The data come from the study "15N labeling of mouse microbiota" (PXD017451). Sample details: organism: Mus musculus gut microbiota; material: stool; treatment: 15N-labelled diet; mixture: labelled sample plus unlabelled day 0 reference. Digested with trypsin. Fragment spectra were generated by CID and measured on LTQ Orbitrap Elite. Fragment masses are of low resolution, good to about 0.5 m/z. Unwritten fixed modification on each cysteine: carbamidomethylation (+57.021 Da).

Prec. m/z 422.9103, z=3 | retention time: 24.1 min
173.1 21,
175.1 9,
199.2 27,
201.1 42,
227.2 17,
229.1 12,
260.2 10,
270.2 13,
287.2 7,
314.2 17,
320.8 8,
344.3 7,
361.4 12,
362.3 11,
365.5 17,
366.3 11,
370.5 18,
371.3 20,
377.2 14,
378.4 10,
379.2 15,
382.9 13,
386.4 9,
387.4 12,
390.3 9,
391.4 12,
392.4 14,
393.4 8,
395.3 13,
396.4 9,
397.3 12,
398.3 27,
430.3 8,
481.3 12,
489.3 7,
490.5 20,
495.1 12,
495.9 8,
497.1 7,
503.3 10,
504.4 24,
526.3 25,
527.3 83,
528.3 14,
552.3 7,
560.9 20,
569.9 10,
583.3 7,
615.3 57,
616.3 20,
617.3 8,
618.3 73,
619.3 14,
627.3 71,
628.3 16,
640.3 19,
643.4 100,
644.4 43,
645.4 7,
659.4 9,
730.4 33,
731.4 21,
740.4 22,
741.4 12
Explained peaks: 260.2 is y2+; 270.2 is b2+; 314.2 is y5++; 320.8 is b5++; 379.2 is y3-H2O+; 397.3 is y3+; 398.3 is b3+; 504.4 is b8++; 526.3 is y4+; 527.3 is b4+; 528.3 is b4+ iso1; 560.9 is b9++; 627.3 is y5+; 628.3 is y5+ iso1; 640.3 is b5+; 740.4 is y6+
Putative peptide: RIQELTEHLK - 99%
Modifications: none | Elemental formula: C55H95N17O17 | Theoretical neutral mass: 1265.7092 Da | Matched intensity: 32% | Cleavages seen: 8 of 9 | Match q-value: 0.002